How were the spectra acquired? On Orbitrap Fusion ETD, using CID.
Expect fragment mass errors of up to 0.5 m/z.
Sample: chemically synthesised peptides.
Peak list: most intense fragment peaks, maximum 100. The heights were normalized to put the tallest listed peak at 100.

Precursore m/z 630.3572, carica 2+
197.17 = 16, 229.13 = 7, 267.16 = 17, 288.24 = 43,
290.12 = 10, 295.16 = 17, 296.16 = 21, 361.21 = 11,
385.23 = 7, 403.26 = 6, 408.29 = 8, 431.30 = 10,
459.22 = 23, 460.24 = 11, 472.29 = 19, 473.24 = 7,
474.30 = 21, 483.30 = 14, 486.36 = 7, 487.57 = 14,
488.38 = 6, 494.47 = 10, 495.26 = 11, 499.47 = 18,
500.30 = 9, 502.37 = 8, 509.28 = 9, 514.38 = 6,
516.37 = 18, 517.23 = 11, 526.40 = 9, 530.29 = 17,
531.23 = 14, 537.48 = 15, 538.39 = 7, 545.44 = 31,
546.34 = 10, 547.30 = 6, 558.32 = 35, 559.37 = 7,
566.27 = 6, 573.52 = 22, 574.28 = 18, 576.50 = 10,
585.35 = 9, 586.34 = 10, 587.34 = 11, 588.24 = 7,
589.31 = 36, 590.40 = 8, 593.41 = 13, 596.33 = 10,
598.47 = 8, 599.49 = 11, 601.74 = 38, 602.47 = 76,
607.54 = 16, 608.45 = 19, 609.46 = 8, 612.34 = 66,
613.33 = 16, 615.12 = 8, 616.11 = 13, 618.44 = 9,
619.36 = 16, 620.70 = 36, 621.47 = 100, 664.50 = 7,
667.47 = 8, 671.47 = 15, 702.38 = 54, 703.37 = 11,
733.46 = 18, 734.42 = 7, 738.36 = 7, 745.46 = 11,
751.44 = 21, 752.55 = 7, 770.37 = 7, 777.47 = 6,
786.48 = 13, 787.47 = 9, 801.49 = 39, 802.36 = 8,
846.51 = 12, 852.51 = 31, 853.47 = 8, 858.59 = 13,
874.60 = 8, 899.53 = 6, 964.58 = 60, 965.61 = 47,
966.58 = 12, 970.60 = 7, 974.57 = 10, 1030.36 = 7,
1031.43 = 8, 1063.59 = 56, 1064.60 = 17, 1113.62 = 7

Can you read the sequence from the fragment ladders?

Charge 2+ and m/z 630.3572 put the neutral mass of the precursor at 1258.700 Da.

y-ion series, C-terminus onward, starting at 19.018 (water plus a proton):
y2 290.12: +271.10 = a gap consistent with D + R
y3 361.21: +71.09 = A
y4 474.30: +113.09 = L/I
y5 589.31: +115.01 = D
y6 702.38: +113.07 = L/I
y7 801.49: +99.11 = V
y8 964.58: +163.09 = Y
y9 1063.59: +99.01 = V
Taking the last y ion from MH+ leaves 196.12 = a gap consistent with P + V

For the b series, read from the N-terminus and start from a proton (1.007):
b2 197.17: +196.16 = a gap consistent with P + V
b3 296.16: +98.99 = V
b4 459.22: +163.06 = Y
b5 558.32: +99.10 = V
b6 671.47: +113.15 = L/I
b7 786.48: +115.01 = D
b8 899.53: +113.05 = L/I
b9 970.60: +71.07 = A
Difference between MH+ less water and the last b ion: 271.10 = a gap consistent with D + R

These singly charged ions give only part of the sequence: (196.16 Da)VYVLDLA(271.10 Da). Read L as L or I.

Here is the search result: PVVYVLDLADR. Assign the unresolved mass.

The gap of 196.16 is PV, calculated 196.121.
The gap of 271.10 is DR, calculated 271.128.
Peptide mass: 1258.692 Da (calculated).

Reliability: 99%
Ion assignments: 197.17: b2; 290.12: y2; 295.16: y5^2; 296.16: b3; 361.21: y3; 431.30: a4; 459.22: b4; 474.30: y4; 558.32: b5; 559.37: b5 M+1; 589.31: y5; 590.40: y5 M+1; 621.47: parent-H2O^2; 671.47: b6; 702.38: y6; 703.37: y6 M+1; 786.48: b7; 801.49: y7; 802.36: y7 M+1; 899.53: b8; 964.58: y8; 965.61: y8 M+1; 970.60: b9; 1063.59: y9; 1064.60: y9 M+1